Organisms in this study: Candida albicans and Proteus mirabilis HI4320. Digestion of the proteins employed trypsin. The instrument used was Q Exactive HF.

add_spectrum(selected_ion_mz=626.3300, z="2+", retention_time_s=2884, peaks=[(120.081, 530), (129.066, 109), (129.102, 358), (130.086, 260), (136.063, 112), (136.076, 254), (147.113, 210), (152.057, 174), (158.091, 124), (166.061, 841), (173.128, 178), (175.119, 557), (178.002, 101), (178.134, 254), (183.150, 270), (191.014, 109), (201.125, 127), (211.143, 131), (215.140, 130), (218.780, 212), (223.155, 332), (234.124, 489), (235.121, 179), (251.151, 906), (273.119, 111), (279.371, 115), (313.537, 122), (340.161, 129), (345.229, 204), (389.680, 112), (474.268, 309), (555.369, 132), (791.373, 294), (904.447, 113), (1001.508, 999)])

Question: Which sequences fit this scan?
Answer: IHPIAMDEGLR, almost certain

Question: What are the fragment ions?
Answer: 175.119 = y1, 345.229 = y3, 474.268 = y4, 791.373 = y7, 1001.508 = y9, 251.151 = b2, 158.091 = y1-NH3, 223.155 = a2, 183.150 = internal PI-CO, 211.143 = internal PI, 235.121 = internal HP

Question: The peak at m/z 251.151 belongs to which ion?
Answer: For m/z 251.151, the assignment is b2: the first 2 residues (IH), charge 1+.

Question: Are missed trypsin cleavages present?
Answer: No, none.